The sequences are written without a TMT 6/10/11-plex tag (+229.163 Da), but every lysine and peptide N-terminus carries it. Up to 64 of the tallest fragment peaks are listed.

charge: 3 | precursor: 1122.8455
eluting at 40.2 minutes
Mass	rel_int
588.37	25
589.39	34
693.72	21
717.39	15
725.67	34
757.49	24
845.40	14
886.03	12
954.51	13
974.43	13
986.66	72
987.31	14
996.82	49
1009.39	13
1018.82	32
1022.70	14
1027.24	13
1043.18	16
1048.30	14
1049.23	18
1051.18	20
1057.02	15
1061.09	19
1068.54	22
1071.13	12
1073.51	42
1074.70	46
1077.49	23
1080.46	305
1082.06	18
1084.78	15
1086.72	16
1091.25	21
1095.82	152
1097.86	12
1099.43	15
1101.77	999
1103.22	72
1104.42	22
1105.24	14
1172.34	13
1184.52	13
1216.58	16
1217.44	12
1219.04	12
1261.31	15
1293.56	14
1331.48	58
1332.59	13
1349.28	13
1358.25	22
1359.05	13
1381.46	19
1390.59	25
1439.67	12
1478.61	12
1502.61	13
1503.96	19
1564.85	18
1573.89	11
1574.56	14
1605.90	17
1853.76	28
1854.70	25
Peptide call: DQDEQEELDFLFDEEM(ox)EQM(ox)DGRK
Confidence in the match: high, 90%
PTMs: oxidation on M16 and oxidation on M19
Monoisotopic mass: 3365.4957 Da
Backbone bonds with an ion: 4 of 22
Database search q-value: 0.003
Protein's organism: Homo sapiens
Explained peaks: 589.39: y3+ +GRK; 757.49: y10++; 1018.82: y14++; 1390.59: y20++; 588.37: b3+ +DQD; 1331.48: b9+; 1853.76: b13+; 1332.59: b9+ 13C; 1854.70: b13+ 13C

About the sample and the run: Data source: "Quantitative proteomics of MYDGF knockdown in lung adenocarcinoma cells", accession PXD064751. The sample is from Homo sapiens. The protease used was trypsin. Instrument: Orbitrap Fusion Lumos, CID. Fragment tolerance: 0.5 m/z.